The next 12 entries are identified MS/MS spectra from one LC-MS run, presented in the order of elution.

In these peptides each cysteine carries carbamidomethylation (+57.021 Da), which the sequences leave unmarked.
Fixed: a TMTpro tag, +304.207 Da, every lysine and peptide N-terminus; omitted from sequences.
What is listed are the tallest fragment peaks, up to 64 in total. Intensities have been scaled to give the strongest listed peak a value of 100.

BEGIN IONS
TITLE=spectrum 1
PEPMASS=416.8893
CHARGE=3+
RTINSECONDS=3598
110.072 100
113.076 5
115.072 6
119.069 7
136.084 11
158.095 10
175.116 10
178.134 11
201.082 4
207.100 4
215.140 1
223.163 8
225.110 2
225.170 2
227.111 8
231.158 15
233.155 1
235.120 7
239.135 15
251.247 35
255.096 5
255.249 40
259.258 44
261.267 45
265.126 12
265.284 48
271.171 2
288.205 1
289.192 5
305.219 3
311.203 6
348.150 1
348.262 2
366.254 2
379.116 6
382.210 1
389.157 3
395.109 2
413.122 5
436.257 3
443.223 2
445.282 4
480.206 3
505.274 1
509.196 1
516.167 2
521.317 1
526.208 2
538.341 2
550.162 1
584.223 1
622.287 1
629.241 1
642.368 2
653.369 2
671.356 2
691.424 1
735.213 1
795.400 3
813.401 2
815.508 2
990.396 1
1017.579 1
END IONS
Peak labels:
| m/z | ion |
|---|---|
| 175.116 | y1 |
| 288.205 | y2 |
| 538.341 | y4 |
| 653.369 | y5 |
| 813.401 | y6 |
| 436.257 | b1 |
| 158.095 | y1-NH3 |
| 521.317 | y4-NH3 |
| 795.400 | y6-H2O |
| 413.122 | CDH internal |
| 526.208 | CDHL internal |
| 110.072 | imm H |
Sequences that fit:
1. MCDHLIR: probable

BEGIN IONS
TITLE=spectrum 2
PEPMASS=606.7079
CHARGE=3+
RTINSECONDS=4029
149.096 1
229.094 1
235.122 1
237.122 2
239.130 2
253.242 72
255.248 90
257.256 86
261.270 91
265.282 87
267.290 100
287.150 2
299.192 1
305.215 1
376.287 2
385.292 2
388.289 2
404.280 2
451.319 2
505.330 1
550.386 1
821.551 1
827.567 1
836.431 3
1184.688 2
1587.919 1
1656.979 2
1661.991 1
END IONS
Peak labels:
| m/z | ion |
|---|---|
| 451.319 | y1 |
| 550.386 | y2 |
| 404.280 | b1 |
| 505.330 | b2 |
| 836.431 | b5 |
| 376.287 | a1 |
| 305.215 | tag ion |
Sequences that fit:
1. VTSEDKVK: probable

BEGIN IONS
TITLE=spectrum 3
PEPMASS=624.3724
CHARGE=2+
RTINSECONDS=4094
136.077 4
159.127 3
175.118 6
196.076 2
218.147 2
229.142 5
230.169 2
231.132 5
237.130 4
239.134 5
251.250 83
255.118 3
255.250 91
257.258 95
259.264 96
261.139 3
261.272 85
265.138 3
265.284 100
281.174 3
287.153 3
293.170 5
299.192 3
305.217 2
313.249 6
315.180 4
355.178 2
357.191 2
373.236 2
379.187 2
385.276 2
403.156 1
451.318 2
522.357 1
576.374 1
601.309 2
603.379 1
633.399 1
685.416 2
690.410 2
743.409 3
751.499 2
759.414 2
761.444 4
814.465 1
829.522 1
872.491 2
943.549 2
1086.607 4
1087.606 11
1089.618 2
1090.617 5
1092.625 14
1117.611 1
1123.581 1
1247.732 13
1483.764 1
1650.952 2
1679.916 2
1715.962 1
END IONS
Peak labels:
| m/z | ion |
|---|---|
| 175.118 | y1 |
| 759.414 | y7 |
| 872.491 | y8 |
| 603.379 | b3 |
| 690.410 | b4 |
| 761.444 | b5 |
| 357.191 | y3-NH3 |
| 1247.732 | prec |
Sequences that fit:
1. AINSALAQR: probable

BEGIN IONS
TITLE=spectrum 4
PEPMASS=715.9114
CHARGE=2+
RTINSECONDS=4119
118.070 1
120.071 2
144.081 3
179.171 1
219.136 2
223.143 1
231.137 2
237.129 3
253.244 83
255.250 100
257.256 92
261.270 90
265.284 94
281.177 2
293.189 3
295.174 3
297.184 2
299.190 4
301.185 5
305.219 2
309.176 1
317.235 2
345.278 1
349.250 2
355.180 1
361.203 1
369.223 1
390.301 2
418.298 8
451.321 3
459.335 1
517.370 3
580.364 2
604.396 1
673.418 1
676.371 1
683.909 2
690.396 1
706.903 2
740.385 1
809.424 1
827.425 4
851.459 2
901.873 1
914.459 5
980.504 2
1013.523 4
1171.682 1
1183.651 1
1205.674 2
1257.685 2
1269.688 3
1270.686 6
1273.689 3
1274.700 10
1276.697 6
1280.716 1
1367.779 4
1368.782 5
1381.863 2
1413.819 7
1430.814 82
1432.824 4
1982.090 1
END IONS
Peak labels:
| m/z | ion |
|---|---|
| 451.321 | y1 |
| 580.364 | y2 |
| 740.385 | y3 |
| 827.425 | y4 |
| 914.459 | y5 |
| 1013.523 | y6 |
| 418.298 | b1 |
| 517.370 | b2 |
| 604.396 | b3 |
| 851.459 | b5 |
| 980.504 | b6 |
| 809.424 | y4-H2O |
| 673.418 | b4-H2O |
| 390.301 | a1 |
| 706.903 | prec-H2O++ |
| 1430.814 | prec |
Sequences that fit:
1. IVSSCEK: probable

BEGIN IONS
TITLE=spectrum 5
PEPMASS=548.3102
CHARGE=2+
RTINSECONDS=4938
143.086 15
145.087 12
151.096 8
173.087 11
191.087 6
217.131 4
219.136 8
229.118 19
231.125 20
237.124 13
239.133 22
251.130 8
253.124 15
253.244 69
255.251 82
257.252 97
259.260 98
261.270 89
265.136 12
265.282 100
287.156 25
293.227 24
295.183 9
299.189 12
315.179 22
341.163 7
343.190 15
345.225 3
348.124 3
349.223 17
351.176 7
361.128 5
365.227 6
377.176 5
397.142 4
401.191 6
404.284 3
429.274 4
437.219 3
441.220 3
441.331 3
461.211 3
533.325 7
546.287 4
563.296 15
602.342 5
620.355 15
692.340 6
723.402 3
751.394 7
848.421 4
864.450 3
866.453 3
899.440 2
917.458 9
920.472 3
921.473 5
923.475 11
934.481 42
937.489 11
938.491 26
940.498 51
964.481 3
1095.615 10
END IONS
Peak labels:
| m/z | ion |
|---|---|
| 345.225 | y3 |
| 563.296 | y5 |
| 692.340 | y6 |
| 404.284 | b1 |
| 533.325 | b2 |
| 620.355 | b3 |
| 751.394 | b4 |
| 602.342 | b3-H2O |
| 723.402 | a4 |
| 1095.615 | prec |
Sequences that fit:
1. VESMLGR: probable

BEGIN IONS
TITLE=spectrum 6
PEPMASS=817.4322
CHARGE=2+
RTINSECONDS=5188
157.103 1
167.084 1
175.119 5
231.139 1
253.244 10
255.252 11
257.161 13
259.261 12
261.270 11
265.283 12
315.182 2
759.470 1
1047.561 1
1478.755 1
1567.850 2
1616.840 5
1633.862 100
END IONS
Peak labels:
| m/z | ion |
|---|---|
| 175.119 | y1 |
| 759.470 | b4 |
| 1047.561 | b7 |
| 257.161 | y2-NH3 |
| 1633.862 | prec |
Sequences that fit:
1. NLNLCGAPSEVR: probable

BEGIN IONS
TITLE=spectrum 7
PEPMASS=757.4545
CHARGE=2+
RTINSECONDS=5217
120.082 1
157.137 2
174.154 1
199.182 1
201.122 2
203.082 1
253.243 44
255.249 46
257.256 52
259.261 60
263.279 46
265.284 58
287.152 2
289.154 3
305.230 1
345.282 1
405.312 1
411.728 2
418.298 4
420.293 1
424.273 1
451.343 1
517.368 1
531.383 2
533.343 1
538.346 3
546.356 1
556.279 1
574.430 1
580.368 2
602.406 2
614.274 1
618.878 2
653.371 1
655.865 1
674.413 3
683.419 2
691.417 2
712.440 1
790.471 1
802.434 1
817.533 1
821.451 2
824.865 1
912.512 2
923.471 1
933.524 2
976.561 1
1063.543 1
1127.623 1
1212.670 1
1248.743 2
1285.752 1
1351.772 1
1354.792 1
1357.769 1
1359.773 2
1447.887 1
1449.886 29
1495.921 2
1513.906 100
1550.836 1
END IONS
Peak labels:
| m/z | ion |
|---|---|
| 538.346 | y2 |
| 653.371 | y3 |
| 912.512 | y6 |
| 418.298 | b1 |
| 531.383 | b2 |
| 976.561 | b7 |
| 574.430 | a3 |
| 1513.906 | prec |
Sequences that fit:
1. ILASTADSK: probable

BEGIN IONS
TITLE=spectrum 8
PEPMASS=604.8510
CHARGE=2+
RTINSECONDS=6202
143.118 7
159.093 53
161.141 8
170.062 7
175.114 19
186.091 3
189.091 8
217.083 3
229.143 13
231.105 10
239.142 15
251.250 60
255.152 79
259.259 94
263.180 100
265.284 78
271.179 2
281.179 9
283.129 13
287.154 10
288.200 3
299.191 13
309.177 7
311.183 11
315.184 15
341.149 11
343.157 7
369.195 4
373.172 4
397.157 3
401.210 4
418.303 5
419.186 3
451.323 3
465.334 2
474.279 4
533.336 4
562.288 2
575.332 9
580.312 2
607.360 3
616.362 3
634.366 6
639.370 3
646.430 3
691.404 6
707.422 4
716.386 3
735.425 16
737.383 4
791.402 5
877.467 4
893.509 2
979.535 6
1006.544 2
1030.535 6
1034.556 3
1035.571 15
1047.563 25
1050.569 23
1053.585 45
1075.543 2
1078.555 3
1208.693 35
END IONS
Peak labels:
| m/z | ion |
|---|---|
| 288.200 | y2 |
| 474.279 | y3 |
| 575.332 | y4 |
| 791.402 | y6 |
| 418.303 | b1 |
| 634.366 | b3 |
| 735.425 | b4 |
| 271.179 | y2-NH3 |
| 616.362 | b3-H2O |
| 707.422 | a4 |
| 1208.693 | prec |
| 159.093 | imm W |
Sequences that fit:
1. LSETWLR: probable

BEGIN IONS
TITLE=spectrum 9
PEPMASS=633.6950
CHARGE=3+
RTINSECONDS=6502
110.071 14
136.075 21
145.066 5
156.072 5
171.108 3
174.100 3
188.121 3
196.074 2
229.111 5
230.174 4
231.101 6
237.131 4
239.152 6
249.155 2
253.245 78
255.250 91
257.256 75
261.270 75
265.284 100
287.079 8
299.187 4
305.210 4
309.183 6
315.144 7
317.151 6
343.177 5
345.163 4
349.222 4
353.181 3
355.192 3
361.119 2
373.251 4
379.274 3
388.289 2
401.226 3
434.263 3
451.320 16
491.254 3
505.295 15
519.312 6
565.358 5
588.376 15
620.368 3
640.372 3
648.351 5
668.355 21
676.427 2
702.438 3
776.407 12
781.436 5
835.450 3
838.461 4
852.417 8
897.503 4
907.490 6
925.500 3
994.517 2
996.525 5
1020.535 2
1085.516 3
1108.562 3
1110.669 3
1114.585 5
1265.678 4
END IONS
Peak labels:
| m/z | ion |
|---|---|
| 451.320 | y1 |
| 588.376 | y2 |
| 505.295 | b2 |
| 668.355 | b3 |
| 781.436 | b4 |
| 838.461 | b5 |
| 925.500 | b6 |
| 1085.516 | b7 |
| 907.490 | b6-H2O |
| 640.372 | a3 |
| 897.503 | a6 |
| 110.071 | imm H |
| 136.075 | imm Y |
Sequences that fit:
1. AEYLGSCLLHK: secure

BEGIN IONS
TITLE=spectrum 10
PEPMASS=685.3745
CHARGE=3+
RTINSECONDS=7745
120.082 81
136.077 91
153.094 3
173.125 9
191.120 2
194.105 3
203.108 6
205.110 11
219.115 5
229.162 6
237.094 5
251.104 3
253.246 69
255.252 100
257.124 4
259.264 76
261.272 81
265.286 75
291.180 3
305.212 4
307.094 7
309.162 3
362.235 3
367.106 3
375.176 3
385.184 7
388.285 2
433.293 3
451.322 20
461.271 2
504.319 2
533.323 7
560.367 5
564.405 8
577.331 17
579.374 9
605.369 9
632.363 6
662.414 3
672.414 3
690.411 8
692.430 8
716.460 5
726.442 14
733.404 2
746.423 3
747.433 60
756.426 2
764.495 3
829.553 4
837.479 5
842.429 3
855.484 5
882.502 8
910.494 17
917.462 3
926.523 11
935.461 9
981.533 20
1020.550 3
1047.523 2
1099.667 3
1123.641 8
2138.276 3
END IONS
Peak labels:
| m/z | ion |
|---|---|
| 451.322 | y1 |
| 579.374 | y2 |
| 726.442 | y3 |
| 855.484 | y4 |
| 926.523 | y5 |
| 362.235 | b1 |
| 577.331 | b3 |
| 690.411 | b4 |
| 747.433 | b5 |
| 910.494 | b6 |
| 981.533 | b7 |
| 837.479 | y4-H2O |
| 662.414 | a4 |
| 882.502 | a6 |
| 120.082 | imm F |
| 136.077 | imm Y |
| 305.212 | tag ion |
Sequences that fit:
1. GQSLGYAFAEFQK: secure

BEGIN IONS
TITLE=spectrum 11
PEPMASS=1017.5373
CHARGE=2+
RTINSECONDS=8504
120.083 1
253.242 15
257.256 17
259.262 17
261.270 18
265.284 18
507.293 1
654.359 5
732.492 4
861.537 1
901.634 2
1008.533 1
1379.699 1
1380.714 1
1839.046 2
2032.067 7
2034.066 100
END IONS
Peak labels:
| m/z | ion |
|---|---|
| 732.492 | y4 |
| 861.537 | y5 |
| 1380.714 | y9 |
| 507.293 | b2 |
| 654.359 | b3 |
| 1008.533 | prec-H2O++ |
| 2034.066 | prec |
| 120.083 | imm F |
Sequences that fit:
1. MAFPCFDEPALK: probable

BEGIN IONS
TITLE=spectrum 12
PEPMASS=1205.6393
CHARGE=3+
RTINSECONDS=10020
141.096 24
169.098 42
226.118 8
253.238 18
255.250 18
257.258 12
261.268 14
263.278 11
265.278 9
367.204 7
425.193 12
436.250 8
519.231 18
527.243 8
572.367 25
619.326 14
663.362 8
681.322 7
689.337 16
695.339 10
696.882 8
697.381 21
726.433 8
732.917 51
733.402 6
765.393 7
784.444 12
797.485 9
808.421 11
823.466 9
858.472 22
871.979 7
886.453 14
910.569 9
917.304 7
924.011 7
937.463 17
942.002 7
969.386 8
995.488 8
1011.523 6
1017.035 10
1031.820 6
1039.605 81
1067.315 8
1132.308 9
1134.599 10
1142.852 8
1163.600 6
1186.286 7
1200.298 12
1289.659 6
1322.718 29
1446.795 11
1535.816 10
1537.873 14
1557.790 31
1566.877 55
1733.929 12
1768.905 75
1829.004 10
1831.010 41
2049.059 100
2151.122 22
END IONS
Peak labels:
| m/z | ion |
|---|---|
| 519.231 | y4 |
| 689.337 | y6 |
| 1557.790 | y15 |
| 1768.905 | y17 |
| 2151.122 | y21 |
| 572.367 | b3 |
| 726.433 | b5 |
| 797.485 | b6 |
| 910.569 | b7 |
| 1039.605 | b8 |
| 1322.718 | b11 |
| 1733.929 | b16 |
| 1017.035 | y20-NH3++ |
| 1446.795 | b13-H2O |
| 1829.004 | b17-H2O |
| 226.118 | PGA internal |
| 527.243 | PDAAAT internal |
Sequences that fit:
1. APVPGALEPDAAATPAIPNPASLTQSLAAVCSPR: probable

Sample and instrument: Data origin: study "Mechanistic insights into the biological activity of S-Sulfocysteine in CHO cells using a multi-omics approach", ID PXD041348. The sample was prepared from Cricetulus griseus. Experimental condition: run type: fraction series; strain: CHO-K1 GS; material: cells; extract: tryptic peptides, high pH reversed-phase fraction; fraction: fraction 3. The protease used was trypsin. Acquisition instrument: timsTOF Pro.